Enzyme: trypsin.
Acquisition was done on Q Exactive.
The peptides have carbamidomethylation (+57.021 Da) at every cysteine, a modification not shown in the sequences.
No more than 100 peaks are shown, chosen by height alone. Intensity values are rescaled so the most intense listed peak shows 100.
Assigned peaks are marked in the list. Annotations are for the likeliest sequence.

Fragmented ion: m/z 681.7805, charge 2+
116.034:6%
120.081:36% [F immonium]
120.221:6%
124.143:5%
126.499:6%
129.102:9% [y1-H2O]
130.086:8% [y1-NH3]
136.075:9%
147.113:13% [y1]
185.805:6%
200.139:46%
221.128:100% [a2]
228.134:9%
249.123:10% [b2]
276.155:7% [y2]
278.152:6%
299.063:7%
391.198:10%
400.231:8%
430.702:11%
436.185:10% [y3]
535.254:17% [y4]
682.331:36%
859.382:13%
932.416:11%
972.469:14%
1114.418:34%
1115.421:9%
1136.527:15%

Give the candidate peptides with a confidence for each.
1. TFDDDSFVCEK: 99%

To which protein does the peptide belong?
ABC transporter domain-containing protein (Dmel\CG1801, Q9VRG5), residues 932 to 942; number of other genes with the same peptide: 1.

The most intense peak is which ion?
The ion observed at m/z 221.128 is a2. It represents the first 2 residues (TF), charge 1+, minus CO.

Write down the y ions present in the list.
y1, y2, y3 and y4.

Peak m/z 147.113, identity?
For m/z 147.113, the assignment is y1: the last residue (K), charge 1+.